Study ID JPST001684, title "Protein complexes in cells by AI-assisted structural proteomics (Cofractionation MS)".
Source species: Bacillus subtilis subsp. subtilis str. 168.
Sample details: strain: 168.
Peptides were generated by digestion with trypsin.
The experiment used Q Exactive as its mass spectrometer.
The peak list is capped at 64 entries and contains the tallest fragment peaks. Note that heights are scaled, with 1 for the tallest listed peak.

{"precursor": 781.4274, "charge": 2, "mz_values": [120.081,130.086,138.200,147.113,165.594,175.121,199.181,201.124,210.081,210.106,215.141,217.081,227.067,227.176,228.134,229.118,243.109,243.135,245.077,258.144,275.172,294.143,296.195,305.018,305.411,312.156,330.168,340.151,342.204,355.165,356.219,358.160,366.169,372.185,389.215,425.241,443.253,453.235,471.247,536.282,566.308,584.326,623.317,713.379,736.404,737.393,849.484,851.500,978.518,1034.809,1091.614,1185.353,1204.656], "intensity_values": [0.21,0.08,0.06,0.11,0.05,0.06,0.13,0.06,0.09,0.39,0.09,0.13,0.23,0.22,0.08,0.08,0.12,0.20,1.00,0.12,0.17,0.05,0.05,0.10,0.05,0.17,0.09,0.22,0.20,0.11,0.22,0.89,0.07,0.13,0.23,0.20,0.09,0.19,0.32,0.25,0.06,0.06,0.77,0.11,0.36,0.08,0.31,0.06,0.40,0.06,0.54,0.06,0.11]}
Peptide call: EDLLLELLSFNQK
Probability correct: 99%
Modified residues: none | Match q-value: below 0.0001
Labelled peaks: 147.113 y1 | 275.172 y2 | 389.215 y3 | 536.282 y4 | 623.317 y5 | 736.404 y6 | 849.484 y7 | 425.241 y7^2 | 978.518 y8 | 1091.614 y9 | 245.077 b2 | 358.160 b3 | 471.247 b4 | 584.326 b5 | 713.379 b6 | 130.086 y1-17 | 258.144 y2-17 | 372.185 y3-17 | 227.067 b2-18 | 340.151 b3-18 | 453.235 b4-18 | 217.081 a2 | 330.168 a3 | 443.253 a4 | 199.181 int LL-28 | 201.124 int LS | 215.141 int LE-28 | 227.176 int LL | 229.118 int DL | 243.109 int NQ | 243.135 int LE | 342.204 int DLL | 356.219 int LLE | 120.081 immonium F